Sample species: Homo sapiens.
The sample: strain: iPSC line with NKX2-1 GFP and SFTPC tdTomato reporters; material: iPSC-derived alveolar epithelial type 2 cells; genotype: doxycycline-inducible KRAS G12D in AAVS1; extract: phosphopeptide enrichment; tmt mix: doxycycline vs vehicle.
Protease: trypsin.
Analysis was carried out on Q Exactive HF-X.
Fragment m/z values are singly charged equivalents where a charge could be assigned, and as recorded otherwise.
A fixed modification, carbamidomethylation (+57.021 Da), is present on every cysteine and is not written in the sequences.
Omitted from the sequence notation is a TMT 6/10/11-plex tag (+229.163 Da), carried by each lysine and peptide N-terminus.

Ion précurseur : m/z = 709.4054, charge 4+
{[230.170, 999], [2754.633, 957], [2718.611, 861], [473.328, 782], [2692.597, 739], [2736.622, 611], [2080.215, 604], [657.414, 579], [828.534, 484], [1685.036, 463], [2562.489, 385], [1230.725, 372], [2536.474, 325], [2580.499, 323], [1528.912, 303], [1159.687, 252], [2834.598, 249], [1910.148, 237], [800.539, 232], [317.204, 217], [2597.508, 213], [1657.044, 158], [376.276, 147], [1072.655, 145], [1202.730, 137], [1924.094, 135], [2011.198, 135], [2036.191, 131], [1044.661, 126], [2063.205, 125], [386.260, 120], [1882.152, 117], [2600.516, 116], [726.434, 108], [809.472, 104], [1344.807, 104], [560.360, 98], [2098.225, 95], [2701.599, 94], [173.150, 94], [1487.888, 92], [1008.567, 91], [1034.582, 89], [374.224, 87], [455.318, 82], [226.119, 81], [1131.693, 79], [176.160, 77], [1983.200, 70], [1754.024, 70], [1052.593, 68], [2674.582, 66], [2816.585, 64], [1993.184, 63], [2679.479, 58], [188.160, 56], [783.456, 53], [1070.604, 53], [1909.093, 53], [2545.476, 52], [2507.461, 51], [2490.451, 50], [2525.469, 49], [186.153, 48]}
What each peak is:
376.276	y1+ +K
473.328	y2+ +P
560.360	y3+ +S
657.414	y4+ +P
317.204	b1+ +S
374.224	b2+ +G
828.534	b4+ +PK
1072.655	b6+ +PF
1159.687	b7+ +S
1230.725	b8+ +A
1685.036	b10+ +PK
1910.148	b12+ +PQ
2011.198	b13+ +T
455.318	y2-H2O+
726.434	y5-H3PO4+
1052.593	y8-H3PO4+
1909.093	y14-H3PO4+
1993.184	b13-H2O+
2080.215	b14-H3PO4+
800.539	a4+
1044.661	a6+
1131.693	a7+
1202.730	a8+
1657.044	a10+
1882.152	a12+
1983.200	a13+
2834.598	p+
230.170	whole tag
Rank 1: SGPKPFSAPKPQTS(ph)PSPK - fairly confident
Modified residues: phosphorylation on S14
Precursor mass error: +0.4 ppm
Protein match: Adenylyl cyclase-associated protein 1 (CAP1, Q01518)
Species: Homo sapiens
Observed mass: 2833.592 Da
Residues whose order the peaks leave open: P3-K4, P5-F6, P9-K10, P11-Q12